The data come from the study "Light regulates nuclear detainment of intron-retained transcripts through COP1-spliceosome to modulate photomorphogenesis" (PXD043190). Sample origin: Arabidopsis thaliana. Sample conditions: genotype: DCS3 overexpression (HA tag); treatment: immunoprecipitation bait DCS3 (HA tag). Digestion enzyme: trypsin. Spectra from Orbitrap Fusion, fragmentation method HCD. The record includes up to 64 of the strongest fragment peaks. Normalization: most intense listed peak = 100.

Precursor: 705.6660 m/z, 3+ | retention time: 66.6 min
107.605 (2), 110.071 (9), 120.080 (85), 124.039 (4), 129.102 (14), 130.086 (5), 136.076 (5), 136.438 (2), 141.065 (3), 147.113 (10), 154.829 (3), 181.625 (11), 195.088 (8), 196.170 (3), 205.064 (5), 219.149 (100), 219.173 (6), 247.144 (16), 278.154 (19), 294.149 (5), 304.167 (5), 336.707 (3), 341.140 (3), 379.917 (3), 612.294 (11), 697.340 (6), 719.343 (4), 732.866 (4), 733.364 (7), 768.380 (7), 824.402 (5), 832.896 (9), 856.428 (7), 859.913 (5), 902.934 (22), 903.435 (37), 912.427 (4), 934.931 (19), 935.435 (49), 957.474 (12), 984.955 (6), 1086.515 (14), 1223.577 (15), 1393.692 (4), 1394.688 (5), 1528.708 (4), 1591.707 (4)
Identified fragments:
  147.113 y1 +K
  278.154 y2 +M
  856.428 y7
  957.474 y8 +T
  1086.515 y9 +E
  1223.577 y10 +H
  612.294 y10 2+
  1393.692 y12 +GI
  697.340 y12 2+
  732.866 y13 2+ +A
  768.380 y14 2+ +A
  832.896 y15 2+ +E
  934.931 y17 2+ +GM(ox)
  247.144 b2 +FV
  304.167 b3 +G
  984.955 b18 2+
  129.102 y1-H2O
  130.086 y1-NH3
  824.402 y15-NH3 2+
  902.934 y17-CH4SO 2+
  219.149 a2
  205.064 int. GM(ox)
  110.071 imm H
  120.080 imm F
  136.076 imm Y
  733.364 y13 2+ iso1
  903.435 y17-CH4SO 2+ iso1
  1394.688 y12 iso1
Top candidate: FVGM(ox)EAAGIHETTYNSIMK [secure]
Calculated mass: 2113.9813 Da
Mass error: -2.4 ppm
Bond coverage: 12 of 18
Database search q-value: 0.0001
Order not shown by the fragments: F1-V2, G8-I9, T13-I17